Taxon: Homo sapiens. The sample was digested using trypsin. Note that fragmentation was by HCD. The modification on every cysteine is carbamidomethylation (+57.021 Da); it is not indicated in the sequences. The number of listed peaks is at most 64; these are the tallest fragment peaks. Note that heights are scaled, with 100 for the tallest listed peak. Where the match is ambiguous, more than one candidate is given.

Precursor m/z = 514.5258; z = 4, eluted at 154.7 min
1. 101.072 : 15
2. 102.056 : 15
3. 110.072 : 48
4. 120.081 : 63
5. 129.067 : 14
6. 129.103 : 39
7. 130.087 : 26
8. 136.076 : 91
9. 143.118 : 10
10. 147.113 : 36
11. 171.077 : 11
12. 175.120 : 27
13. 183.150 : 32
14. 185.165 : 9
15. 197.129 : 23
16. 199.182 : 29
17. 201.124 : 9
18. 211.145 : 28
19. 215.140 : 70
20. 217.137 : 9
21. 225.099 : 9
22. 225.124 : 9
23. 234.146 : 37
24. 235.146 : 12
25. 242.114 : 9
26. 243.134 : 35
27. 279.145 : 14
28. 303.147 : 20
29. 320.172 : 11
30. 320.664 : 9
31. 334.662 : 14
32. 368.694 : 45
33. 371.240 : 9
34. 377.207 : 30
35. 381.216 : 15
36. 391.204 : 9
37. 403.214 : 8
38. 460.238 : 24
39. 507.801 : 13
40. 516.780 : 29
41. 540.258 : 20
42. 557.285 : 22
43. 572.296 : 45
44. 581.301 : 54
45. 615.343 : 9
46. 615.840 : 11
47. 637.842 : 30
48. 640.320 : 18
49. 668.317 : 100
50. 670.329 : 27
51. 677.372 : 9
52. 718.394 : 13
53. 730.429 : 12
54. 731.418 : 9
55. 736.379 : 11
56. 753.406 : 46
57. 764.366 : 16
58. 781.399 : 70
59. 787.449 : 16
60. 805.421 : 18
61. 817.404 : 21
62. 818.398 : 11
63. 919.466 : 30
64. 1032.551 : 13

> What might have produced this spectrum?
YRYGQLIEINSHSLFSK [0.99]

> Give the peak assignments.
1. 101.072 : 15 imm Q
2. 102.056 : 15 imm E
3. 110.072 : 48 imm H
4. 120.081 : 63 imm F
5. 129.067 : 14 ?
6. 129.103 : 39 y(1)-H2O
7. 130.087 : 26 y(1)-NH3
8. 136.076 : 91 imm Y
9. 143.118 : 10 ?
10. 147.113 : 36 y(1)
11. 171.077 : 11 ?
12. 175.120 : 27 ?
13. 183.150 : 32 ?
14. 185.165 : 9 ?
15. 197.129 : 23 ?
16. 199.182 : 29 ?
17. 201.124 : 9 int SL
18. 211.145 : 28 ?
19. 215.140 : 70 int IE-CO
20. 217.137 : 9 ?
21. 225.099 : 9 int SH
22. 225.124 : 9 int IE-H2O
23. 234.146 : 37 y(2)
24. 235.146 : 12 ?
25. 242.114 : 9 ?
26. 243.134 : 35 int IE
27. 279.145 : 14 ?
28. 303.147 : 20 b(2)-NH3
29. 320.172 : 11 b(2)
30. 320.664 : 9 ?
31. 334.662 : 14 b(5)++
32. 368.694 : 45 ?
33. 371.240 : 9 ?
34. 377.207 : 30 ?
35. 381.216 : 15 y(3)
36. 391.204 : 9 b(6)++
37. 403.214 : 8 y(7)++
38. 460.238 : 24 y(8)++
39. 507.801 : 13 ?
40. 516.780 : 29 y(9)++
41. 540.258 : 20 b(4)
42. 557.285 : 22 ?
43. 572.296 : 45 y(10)-H2O++
44. 581.301 : 54 y(10)++
45. 615.343 : 9 ?
46. 615.840 : 11 ?
47. 637.842 : 30 y(11)++
48. 640.320 : 18 a(5)
49. 668.317 : 100 b(5)
50. 670.329 : 27 ?
51. 677.372 : 9 ?
52. 718.394 : 13 y(6)
53. 730.429 : 12 ?
54. 731.418 : 9 ?
55. 736.379 : 11 ?
56. 753.406 : 46 a(6)
57. 764.366 : 16 ?
58. 781.399 : 70 b(6)
59. 787.449 : 16 ?
60. 805.421 : 18 y(7)
61. 817.404 : 21 ?
62. 818.398 : 11 ?
63. 919.466 : 30 y(8)
64. 1032.551 : 13 y(9)